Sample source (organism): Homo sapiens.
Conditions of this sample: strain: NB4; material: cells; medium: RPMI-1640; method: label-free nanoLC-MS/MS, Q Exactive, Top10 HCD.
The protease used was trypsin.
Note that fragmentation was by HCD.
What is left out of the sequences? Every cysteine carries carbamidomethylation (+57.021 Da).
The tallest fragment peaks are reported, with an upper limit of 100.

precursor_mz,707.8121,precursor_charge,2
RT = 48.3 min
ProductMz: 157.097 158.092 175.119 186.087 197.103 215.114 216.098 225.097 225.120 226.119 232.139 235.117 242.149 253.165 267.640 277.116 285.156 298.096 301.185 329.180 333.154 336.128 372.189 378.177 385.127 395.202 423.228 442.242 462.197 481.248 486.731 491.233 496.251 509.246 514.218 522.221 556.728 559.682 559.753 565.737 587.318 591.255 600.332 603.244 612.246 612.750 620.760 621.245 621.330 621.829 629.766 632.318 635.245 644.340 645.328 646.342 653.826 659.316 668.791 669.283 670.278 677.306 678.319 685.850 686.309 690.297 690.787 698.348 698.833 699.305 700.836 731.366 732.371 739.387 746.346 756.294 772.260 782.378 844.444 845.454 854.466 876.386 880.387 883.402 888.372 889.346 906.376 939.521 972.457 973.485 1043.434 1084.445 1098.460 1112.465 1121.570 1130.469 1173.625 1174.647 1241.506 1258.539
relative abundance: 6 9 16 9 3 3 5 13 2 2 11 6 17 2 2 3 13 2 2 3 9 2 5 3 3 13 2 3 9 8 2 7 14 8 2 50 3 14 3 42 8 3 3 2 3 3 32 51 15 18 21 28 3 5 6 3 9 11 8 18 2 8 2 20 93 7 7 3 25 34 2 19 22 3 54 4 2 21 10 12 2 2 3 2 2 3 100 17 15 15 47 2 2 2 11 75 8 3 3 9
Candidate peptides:
#1 [Carbamyl]-IQSHCSYTYGR: very strong, 99%
Modifications: carbamylation on the N-terminus; Theoretical neutral mass: 1413.6095 Da; Mass error: +0.1 ppm; Explained intensity: 51%; Protein match: Unconventional myosin-IXb (MYO9B, Q13459); Protein's organism: Homo sapiens
Marked peaks: 175.119: y_1; 232.139: y_2; 395.202: y_3; 496.251: y_4; 659.316: y_5; 746.346: y_6; 906.376: y_7; 1043.434: y_8; 522.221: y_8++; 1130.469: y_9; 565.737: y_9++; 629.766: y_10++; 157.097: b_1; 285.156: b_2; 372.189: b_3; 509.246: b_4; 669.283: b_5; 620.760: b_10++; 158.092: y_1-NH3; 215.114: y_2-NH3; 378.177: y_3-NH3; 888.372: y_7-H2O; 889.346: y_7-NH3; 1112.465: y_9-H2O; 556.728: y_9-H2O++; 1241.506: y_10-NH3; 491.233: b_4-H2O; 612.246: b_10-NH3++; 481.248: a_4; 699.305: precursor-NH3++; 197.103: SH-CO internal; 216.098: QS internal; 225.097: SH internal; 298.096: HC internal; 385.127: SHC internal; 612.750: b_10-NH3++ M+1